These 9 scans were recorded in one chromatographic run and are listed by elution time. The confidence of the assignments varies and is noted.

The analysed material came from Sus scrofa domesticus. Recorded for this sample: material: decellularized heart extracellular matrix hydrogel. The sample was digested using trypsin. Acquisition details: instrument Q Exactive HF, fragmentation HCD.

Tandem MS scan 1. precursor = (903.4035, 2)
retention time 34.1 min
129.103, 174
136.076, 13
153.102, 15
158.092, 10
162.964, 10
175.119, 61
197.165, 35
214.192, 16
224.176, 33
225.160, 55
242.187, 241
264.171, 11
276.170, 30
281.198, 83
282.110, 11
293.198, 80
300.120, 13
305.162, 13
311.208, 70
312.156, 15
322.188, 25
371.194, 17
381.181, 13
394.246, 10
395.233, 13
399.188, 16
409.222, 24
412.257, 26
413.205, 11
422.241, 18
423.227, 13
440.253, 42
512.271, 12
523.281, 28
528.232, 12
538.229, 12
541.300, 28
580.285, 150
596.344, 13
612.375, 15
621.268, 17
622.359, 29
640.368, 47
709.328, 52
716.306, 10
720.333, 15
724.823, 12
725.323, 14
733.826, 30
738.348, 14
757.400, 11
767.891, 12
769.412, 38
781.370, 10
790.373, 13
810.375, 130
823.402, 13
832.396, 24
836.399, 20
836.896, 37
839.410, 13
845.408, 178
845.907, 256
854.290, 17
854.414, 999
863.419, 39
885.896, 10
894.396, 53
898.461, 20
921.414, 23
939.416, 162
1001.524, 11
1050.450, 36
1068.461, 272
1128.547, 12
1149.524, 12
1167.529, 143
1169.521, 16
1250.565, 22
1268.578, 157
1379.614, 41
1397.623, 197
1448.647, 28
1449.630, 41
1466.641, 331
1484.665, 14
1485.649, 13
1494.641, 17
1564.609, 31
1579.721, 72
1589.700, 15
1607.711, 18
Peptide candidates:
1. KLS(ph)ETVEETEGNSFR (0.99)
Matched intensity: 70%
Fragment matches:
854.414 → precursor-H3PO4^2
1466.641 → y13-H3PO4
1068.461 → y9
242.187 → b2
1397.623 → y12
939.416 → y8
1268.578 → y11
580.285 → y5
1167.529 → y10
810.375 → y7
1579.721 → y14-H3PO4
311.208 → b3-H3PO4
175.119 → y1
225.160 → b2-NH3
894.396 → precursor-H2O^2
709.328 → y6
640.368 → b6-H3PO4
440.253 → b4-H3PO4
1379.614 → y12-H2O
769.412 → b7-H3PO4
1050.450 → y9-H2O
224.176 → b2-H2O
1564.609 → y13
733.826 → y13-H3PO4^2
541.300 → b5-H3PO4
322.188 → y2
409.222 → y3
921.414 → y8-H2O
1250.565 → y11-H2O
898.461 → b8-H3PO4
621.268 → b5-H2O
214.192 → a2
720.333 → b6-H2O
738.348 → b6
790.373 → y14-H3PO4^2
305.162 → y2-NH3
538.229 → b4
1149.524 → y10-H2O
1128.547 → b10-H3PO4
158.092 → y1-NH3

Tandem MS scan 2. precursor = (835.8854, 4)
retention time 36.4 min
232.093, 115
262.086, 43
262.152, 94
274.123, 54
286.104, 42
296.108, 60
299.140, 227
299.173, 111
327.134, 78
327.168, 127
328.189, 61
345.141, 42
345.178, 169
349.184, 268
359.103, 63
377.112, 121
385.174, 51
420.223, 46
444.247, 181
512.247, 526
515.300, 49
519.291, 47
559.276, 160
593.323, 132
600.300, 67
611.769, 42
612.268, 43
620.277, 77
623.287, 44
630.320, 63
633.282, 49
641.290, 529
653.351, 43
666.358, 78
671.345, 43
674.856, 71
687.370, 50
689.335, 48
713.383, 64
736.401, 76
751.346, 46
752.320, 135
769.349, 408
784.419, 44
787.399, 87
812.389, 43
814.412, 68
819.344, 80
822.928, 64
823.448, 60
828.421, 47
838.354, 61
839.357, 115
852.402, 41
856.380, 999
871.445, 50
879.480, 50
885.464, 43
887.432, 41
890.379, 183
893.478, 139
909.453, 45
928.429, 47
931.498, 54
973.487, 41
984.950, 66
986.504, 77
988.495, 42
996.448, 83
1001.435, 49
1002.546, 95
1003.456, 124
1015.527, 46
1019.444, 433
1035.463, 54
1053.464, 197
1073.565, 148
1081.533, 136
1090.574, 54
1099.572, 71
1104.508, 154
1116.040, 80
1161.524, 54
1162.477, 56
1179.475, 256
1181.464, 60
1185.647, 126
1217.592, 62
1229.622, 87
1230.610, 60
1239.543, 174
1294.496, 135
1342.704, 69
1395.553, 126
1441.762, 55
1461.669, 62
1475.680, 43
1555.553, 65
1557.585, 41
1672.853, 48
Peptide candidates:
1. (cam)-SSLVDKPFAAKEDQVLC(cam)TDC(cam)YSQEYSSR (0.75)
Fragment matches:
856.380 → y7
641.290 → y5
512.247 → y4
1019.444 → y8
769.349 → y6
349.184 → y3
1179.475 → y9
444.247 → b4
345.178 → b3
559.276 → b5
1073.565 → b10
893.478 → b16^2
1081.533 → b19^2
752.320 → y6-NH3
1294.496 → y10
327.168 → b3-H2O
1395.553 → y11
377.112 → internal-C(cam)TD
232.093 → b2
839.357 → y7-NH3
262.152 → y2
787.399 → b14^2
359.103 → internal-C(cam)TD-H2O
328.189 → internal-LVD
931.498 → b8
274.123 → internal-LC(cam)
385.174 → y6^2
687.370 → b6
515.300 → internal-PFAAK
1001.435 → y8-H2O
1672.853 → b15
828.421 → b15-NH3^2
751.346 → y6-H2O
784.419 → b7
623.287 → y5-H2O
262.086 → internal-C(cam)T
345.141 → internal-SQE
973.487 → b17^2

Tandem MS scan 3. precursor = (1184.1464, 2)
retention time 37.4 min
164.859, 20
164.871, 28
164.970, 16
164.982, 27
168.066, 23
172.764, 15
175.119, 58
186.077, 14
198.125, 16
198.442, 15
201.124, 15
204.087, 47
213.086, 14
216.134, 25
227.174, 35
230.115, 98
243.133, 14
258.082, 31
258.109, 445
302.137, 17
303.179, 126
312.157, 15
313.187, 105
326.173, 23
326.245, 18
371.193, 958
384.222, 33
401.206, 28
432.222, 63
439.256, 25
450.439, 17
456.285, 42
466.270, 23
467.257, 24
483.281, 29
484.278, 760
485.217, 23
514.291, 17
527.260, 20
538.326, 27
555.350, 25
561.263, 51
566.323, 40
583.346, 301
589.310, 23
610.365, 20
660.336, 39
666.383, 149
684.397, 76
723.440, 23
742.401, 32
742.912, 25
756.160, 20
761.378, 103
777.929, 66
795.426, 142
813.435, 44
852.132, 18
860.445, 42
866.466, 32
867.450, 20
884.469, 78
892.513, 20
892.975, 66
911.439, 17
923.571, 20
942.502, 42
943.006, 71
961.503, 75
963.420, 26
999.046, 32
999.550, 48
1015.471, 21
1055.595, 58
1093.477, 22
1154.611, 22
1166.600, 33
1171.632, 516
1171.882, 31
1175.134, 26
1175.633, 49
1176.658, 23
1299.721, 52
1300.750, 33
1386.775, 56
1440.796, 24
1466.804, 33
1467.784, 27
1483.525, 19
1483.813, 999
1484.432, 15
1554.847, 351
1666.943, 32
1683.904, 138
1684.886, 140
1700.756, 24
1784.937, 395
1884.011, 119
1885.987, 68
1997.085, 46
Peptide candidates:
1. (cam)-AELLVTEAPSKPITVTVEEQR (0.65)
Fragment matches:
1483.813 → y13
371.193 → b3
484.278 → b4
1171.632 → y10
258.109 → b2
1784.937 → y16
1554.847 → y14
583.346 → b5
666.383 → b6-H2O
795.426 → b7-H2O
1683.904 → y15
303.179 → y2
1884.011 → y17
313.187 → internal-PSK
761.378 → y6
230.115 → a2
884.469 → b8
684.397 → b6
961.503 → y8
943.006 → y17^2 13C
892.975 → y16^2
777.929 → y14^2
432.222 → y3
175.119 → y1
1055.595 → y19^2
1386.775 → y12
1299.721 → y11
561.263 → y4
1175.633 → precursor-NH3^2
999.550 → y18^2 13C
1997.085 → y18
813.435 → b7
456.285 → a4
860.445 → y7
942.502 → y17^2
660.336 → y5
227.174 → internal-LL
1466.804 → y13-NH3
384.222 → internal-APSK
742.401 → y13^2
866.466 → b8-H2O
999.046 → y18^2
401.206 → internal-VTEA
1175.134 → precursor-H2O^2
216.134 → internal-SK
555.350 → a5
466.270 → b4-H2O
1154.611 → y10-NH3
326.245 → internal-LLV
302.137 → internal-TEA
198.125 → internal-SK-H2O
201.124 → internal-VT
243.133 → internal-EL

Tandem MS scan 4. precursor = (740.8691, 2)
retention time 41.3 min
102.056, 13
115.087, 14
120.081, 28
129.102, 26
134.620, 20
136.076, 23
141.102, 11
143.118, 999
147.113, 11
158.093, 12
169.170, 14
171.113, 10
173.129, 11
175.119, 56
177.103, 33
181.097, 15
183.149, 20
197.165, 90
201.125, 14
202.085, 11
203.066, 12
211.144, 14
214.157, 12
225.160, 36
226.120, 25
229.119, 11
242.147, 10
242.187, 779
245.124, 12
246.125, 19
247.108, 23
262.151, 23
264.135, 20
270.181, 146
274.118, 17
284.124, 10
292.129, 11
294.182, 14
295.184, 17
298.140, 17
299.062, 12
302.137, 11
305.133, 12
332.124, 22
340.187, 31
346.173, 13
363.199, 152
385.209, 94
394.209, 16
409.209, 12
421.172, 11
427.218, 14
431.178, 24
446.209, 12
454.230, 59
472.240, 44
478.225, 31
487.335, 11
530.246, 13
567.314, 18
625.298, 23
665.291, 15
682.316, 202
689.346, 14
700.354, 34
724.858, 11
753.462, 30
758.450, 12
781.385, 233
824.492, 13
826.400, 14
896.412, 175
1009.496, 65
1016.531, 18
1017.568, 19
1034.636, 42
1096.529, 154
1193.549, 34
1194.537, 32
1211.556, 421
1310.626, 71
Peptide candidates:
1. (cam)-LVDSLDVGFDTSR (0.80)
Fragment matches:
143.118 → a1
242.187 → a2
1211.556 → y11
781.385 → y7
682.316 → y6
896.412 → y8
1096.529 → y10
363.199 → y3
270.181 → b2
385.209 → b3
1310.626 → y12
1009.496 → y9
454.230 → b4-H2O
175.119 → y1
472.240 → b4
1193.549 → y11-H2O
700.354 → b6
1194.537 → y11-NH3
478.225 → y4
120.081 → F immonium
431.178 → internal-DSLD
625.298 → y5
262.151 → y2
567.314 → b5-H2O
665.291 → y6-NH3
201.125 → internal-SL
346.173 → y3-NH3
203.066 → internal-DS
158.093 → y1-NH3
245.124 → y2-NH3
302.137 → internal-VDS
421.172 → internal-GFDT
173.129 → internal-SL-CO
229.119 → internal-LD
284.124 → internal-VDS-H2O
171.113 → b1

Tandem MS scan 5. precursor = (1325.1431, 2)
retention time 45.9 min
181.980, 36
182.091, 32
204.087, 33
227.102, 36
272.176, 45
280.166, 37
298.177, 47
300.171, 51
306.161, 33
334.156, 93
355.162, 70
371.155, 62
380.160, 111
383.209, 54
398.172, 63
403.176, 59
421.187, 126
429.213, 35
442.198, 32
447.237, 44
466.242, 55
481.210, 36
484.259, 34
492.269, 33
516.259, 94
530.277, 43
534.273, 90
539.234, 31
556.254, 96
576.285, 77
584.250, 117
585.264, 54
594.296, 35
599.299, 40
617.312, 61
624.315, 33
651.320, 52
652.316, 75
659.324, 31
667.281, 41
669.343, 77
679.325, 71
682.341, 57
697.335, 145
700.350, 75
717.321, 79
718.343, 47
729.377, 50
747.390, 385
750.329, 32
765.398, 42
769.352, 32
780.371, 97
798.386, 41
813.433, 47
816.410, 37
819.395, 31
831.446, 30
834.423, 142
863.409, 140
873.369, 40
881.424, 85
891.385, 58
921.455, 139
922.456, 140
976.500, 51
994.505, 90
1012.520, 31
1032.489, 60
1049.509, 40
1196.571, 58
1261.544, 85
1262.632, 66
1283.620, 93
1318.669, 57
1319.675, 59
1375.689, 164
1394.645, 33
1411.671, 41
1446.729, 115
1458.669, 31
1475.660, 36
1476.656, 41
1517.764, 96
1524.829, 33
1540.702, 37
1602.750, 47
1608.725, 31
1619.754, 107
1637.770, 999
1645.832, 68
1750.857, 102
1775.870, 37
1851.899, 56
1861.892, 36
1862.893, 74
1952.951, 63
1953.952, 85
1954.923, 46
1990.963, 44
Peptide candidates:
1. YSFWLTTIPEQSFQSSP(ox)SADTLK (0.40)
Fragment matches:
1637.770 → y15
747.390 → y7
697.335 → b5
834.423 → y8
922.456 → y9 13C
921.455 → y9
421.187 → internal-SFW
584.250 → b4
380.160 → b3-H2O
1619.754 → y15-H2O
1750.857 → y16
780.371 → b6-H2O
556.254 → a4
334.156 → internal-FW
1283.620 → y12
534.273 → internal-SFWL
994.505 → b8-H2O
881.424 → b7-H2O
1953.952 → y18 13C
717.321 → internal-PEQSFQ
669.343 → a5
679.325 → b5-H2O
355.162 → internal-PEQ
398.172 → b3
1952.951 → y18
617.312 → y6-NH3
1032.489 → y10-NH3
403.176 → internal-SFW-H2O
1196.571 → y11
1851.899 → y17
300.171 → internal-WL
729.377 → y7-H2O
272.176 → internal-WL-CO
447.237 → internal-FWL
530.277 → y5-NH3
1411.671 → y13
798.386 → b6
1049.509 → y10
1540.702 → y14
816.410 → y8-H2O
227.102 → internal-PE
306.161 → internal-FW-CO
1394.645 → y13-NH3
442.198 → internal-PEQS
819.395 → y15^2
1012.520 → b8

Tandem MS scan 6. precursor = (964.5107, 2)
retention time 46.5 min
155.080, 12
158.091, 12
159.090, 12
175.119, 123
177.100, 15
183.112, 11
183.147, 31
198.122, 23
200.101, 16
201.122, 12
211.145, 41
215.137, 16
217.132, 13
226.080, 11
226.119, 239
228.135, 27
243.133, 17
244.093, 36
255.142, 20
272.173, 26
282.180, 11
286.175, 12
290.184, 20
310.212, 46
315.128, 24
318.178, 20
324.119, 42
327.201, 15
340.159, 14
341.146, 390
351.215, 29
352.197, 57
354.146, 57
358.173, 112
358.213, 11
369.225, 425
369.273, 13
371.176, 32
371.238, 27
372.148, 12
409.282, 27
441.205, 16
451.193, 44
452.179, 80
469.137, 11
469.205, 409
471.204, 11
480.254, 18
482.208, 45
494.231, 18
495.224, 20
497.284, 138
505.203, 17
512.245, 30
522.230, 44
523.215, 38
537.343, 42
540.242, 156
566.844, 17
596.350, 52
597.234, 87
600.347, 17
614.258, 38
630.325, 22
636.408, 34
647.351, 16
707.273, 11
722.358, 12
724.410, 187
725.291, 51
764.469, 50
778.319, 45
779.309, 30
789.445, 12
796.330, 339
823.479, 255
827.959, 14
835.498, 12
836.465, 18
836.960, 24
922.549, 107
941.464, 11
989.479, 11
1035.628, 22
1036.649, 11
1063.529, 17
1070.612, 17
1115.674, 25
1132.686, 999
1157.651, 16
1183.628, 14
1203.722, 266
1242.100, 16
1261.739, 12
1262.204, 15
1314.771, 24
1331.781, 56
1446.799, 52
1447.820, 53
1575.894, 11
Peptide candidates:
1. C(pyrocam)LPQDQAPLVVQVQPPR (0.75)
Fragment matches:
1132.686 → y10
369.225 → y3
469.205 → internal-PQDQ
341.146 → internal-PQD
796.330 → b7
1203.722 → y11
823.479 → y7
226.119 → internal-PQ
724.410 → y6
540.242 → internal-PQDQA
497.284 → y4
175.119 → y1
922.549 → y8
597.234 → b5
352.197 → y3-NH3
354.146 → b3
1331.781 → y12
596.350 → y5
1446.799 → y13
725.291 → b6
310.212 → internal-PLV
482.208 → b4
778.319 → b7-H2O
537.343 → internal-PLVVQ
211.145 → internal-LP
244.093 → internal-QD
636.408 → internal-PLVVQV
779.309 → b7-NH3
351.215 → y3-H2O
409.282 → internal-PLVV
228.135 → internal-VQ
272.173 → y2
315.128 → internal-DQA
836.960 → y15^2 13C
198.122 → internal-PQ-CO
1035.628 → y9
255.142 → y2-NH3
480.254 → y4-NH3
836.465 → y15^2
566.844 → y10^2
200.101 → internal-QA
327.201 → internal-VVQ
158.091 → y1-NH3
282.180 → internal-APL

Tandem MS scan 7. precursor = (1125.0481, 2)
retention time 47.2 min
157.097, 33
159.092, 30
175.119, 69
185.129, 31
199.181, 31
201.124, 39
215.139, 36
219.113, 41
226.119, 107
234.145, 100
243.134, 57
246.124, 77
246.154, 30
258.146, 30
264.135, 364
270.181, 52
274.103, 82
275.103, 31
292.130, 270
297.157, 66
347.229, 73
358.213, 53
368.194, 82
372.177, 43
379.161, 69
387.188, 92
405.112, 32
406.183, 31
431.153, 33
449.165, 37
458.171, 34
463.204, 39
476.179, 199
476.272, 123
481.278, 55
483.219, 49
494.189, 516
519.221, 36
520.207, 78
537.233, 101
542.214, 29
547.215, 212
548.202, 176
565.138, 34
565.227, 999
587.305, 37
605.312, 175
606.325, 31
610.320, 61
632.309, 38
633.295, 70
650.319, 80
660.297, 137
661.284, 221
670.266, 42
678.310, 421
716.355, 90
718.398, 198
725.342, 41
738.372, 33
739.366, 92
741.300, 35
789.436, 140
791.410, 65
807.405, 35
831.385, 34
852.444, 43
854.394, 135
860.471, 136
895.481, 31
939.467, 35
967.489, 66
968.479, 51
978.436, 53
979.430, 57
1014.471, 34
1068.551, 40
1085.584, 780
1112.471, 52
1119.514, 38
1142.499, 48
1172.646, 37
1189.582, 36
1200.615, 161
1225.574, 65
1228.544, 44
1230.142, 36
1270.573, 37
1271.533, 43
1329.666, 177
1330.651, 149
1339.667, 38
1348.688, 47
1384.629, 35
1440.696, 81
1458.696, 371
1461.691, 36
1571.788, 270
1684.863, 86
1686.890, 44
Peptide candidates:
1. (cam)-SFSDALIEEDPQAALEELSK (0.65)
Fragment matches:
565.227 → b5
1085.584 → y10
494.189 → b4
678.310 → b6
1458.696 → y13
264.135 → a2
1571.788 → y14
292.130 → b2
547.215 → b5-H2O
476.179 → b4-H2O
718.398 → y6
1329.666 → y12
605.312 → y5
1200.615 → y11
789.436 → y7
660.297 → b6-H2O
860.471 → y8
476.272 → y4
226.119 → internal-PQ
537.233 → a5
234.145 → y2
387.188 → internal-SDAL
1684.863 → y15
274.103 → internal-SDA
368.194 → internal-PQAA
1440.696 → y13-H2O
650.319 → a6
347.229 → y3
379.161 → b3
297.157 → internal-PQA
610.320 → internal-PQAALE
243.134 → internal-IE
481.278 → internal-PQAAL
372.177 → internal-IEE
1068.551 → y10-NH3
201.124 → internal-LS
587.305 → y5-H2O
215.139 → internal-IE-CO
185.129 → internal-AL

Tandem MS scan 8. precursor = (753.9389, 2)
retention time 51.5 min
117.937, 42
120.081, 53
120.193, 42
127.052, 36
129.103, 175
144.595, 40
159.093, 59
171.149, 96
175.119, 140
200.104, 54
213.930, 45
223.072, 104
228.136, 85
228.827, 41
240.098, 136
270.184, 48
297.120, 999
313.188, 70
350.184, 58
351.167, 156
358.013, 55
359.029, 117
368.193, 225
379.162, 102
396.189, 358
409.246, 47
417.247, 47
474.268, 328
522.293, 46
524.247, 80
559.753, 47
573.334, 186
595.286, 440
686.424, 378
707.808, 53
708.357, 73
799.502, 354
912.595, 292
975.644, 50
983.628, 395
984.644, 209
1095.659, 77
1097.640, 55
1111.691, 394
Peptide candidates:
1. QE(-h2o)GVQALILVGLER (0.85)
Matched intensity: 76%
Fragment matches:
297.120 → b3
595.286 → b6
983.628 → y9
1111.691 → y10
686.424 → y6
396.189 → b4
799.502 → y7
474.268 → y4
912.595 → y8
368.193 → a4
573.334 → y5
175.119 → y1
240.098 → b2
223.072 → b2-NH3
379.162 → b4-NH3
228.136 → internal-VQ
524.247 → b5
313.188 → internal-QAL
200.104 → internal-QA
270.184 → internal-LVG
417.247 → y3

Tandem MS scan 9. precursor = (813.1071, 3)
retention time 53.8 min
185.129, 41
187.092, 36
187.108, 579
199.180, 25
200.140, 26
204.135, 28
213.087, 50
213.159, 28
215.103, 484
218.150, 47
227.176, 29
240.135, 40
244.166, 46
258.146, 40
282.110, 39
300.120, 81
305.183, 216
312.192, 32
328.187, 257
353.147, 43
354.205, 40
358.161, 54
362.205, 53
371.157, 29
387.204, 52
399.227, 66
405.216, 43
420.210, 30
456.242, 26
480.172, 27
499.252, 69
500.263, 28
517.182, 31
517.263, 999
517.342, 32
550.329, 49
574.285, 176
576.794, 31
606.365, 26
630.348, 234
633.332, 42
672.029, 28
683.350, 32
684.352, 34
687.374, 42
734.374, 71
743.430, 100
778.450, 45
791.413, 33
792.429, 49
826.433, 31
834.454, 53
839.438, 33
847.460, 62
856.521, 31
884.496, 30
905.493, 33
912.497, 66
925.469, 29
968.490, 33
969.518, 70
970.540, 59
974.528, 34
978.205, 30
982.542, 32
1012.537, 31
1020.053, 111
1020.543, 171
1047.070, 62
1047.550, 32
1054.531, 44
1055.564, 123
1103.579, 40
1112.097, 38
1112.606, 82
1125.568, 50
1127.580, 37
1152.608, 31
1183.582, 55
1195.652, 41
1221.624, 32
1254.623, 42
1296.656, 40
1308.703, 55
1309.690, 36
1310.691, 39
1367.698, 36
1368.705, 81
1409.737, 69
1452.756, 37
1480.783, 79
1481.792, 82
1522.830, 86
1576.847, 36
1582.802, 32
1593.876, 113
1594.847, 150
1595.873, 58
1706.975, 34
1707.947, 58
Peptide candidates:
1. DVLATNGVIH(cam)FIDELLIPDSAK (0.40)
2. DVLATNGVIHFID(cam)ELLIPDSAK (0.20)
3. DVLATNGVIHFIDE(cam)LLIPDSAK (0.10)
Too few site-determining ions to place the modification firmly.
Fragment matches under the best match:
517.263 → y5
187.108 → a2
215.103 → b2
328.187 → b3
630.348 → y6
305.183 → y3
1055.564 → y19^2
1020.053 → y18^2
743.430 → y7
1112.606 → y20^2 13C
300.120 → internal-PDS
969.518 → y17^2
499.252 → y5-H2O
912.497 → y16^2
399.227 → b4
358.161 → internal-IDE
834.454 → y14^2
213.087 → internal-PD
218.150 → y2
185.129 → internal-LA
1195.652 → y11-H2O
1103.579 → y20-NH3^2
282.110 → internal-PDS-H2O
1112.097 → y20^2
1452.756 → b13
839.438 → b15-NH3^2
856.521 → y8
420.210 → y4
371.157 → internal-PDSA
227.176 → internal-LL
213.159 → internal-VL
200.140 → y2-H2O
199.180 → internal-LL-CO